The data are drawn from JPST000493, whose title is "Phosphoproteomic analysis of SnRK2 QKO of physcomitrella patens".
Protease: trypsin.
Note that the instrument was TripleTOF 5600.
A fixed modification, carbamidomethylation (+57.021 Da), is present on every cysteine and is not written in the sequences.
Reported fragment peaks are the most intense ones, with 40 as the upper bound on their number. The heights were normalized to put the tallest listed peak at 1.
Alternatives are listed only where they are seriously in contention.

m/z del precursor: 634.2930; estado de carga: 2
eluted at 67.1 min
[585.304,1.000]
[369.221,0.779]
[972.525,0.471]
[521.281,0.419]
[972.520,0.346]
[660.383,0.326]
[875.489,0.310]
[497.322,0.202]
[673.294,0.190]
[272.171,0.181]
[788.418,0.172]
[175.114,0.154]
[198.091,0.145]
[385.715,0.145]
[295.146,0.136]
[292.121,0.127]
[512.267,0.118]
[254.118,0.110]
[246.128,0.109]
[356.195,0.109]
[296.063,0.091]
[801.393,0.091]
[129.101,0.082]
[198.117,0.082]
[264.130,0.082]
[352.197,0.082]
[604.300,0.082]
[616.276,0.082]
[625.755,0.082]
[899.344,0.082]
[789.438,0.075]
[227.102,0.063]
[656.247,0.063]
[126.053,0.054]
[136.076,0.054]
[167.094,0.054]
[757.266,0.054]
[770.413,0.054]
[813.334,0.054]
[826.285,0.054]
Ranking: {"GAS[Phospho]PSQYKPPR": 0.99}
Modifications: phosphorylation on S3 | Formula: C52H83N16O19P | Monoisotopic mass: 1266.5758 Da | Precursor mass error: -3.4 ppm | Intensity explained: 64% | Neutral mass: 1266.571 Da
Fragment matches: imm(Y) (136.076), b3-H3PO4 (198.091), y2 (272.171), b4-H3PO4 (295.146), b3 (296.063), y3-NH3 (352.197), y3 (369.221), y4 (497.322), y9-H3PO4(2+) (521.281), parent-H3PO4(2+) (585.304), y5 (660.383), b7-H3PO4 (673.294), b8-H3PO4 (801.393), y7 (875.489), y8 (972.525)